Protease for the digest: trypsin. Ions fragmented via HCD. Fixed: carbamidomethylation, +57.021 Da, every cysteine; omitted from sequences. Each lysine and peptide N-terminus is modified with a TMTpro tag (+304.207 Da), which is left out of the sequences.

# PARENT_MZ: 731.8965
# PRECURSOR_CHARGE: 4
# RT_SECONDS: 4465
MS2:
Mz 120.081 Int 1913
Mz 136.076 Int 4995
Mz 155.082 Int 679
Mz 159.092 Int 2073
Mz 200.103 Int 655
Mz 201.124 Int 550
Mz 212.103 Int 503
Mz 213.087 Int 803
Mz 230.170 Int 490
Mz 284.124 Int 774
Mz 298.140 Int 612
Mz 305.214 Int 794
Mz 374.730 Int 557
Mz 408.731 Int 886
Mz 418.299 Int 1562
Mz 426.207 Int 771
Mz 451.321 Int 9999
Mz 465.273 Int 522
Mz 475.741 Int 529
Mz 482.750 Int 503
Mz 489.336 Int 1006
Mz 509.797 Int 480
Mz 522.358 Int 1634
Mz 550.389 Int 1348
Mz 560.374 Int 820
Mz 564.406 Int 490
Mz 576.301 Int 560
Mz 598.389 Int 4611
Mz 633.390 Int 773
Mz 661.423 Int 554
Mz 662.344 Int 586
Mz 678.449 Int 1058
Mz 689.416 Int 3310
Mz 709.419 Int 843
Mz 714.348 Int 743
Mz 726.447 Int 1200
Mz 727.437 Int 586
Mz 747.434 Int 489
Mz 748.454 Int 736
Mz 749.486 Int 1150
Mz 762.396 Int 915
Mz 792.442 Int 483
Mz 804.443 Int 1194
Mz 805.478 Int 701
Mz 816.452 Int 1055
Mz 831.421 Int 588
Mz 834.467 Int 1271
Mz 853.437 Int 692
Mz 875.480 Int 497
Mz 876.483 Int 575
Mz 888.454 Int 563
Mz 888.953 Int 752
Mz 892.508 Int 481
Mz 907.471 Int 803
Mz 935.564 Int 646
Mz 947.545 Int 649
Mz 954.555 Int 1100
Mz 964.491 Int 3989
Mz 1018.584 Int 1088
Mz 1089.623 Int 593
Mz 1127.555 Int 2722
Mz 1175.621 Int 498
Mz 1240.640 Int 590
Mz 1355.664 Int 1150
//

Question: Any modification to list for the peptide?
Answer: None to report.

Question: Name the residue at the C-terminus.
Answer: K = lysine.

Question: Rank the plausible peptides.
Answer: LSQNSLAAQEEGSLGEAWAQVK 99%

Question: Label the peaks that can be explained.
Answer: 159.092 -> W immonium; 305.214 -> tag ion; 418.299 -> b1; 451.321 -> y1; 550.389 -> y2; 633.390 -> b3; 661.423 -> y3-NH3; 678.449 -> y3; 747.434 -> b4; 749.486 -> y4; 816.452 -> b5-H2O; 834.467 -> b5; 935.564 -> y5; 947.545 -> b6; 1018.584 -> b7; 1089.623 -> b8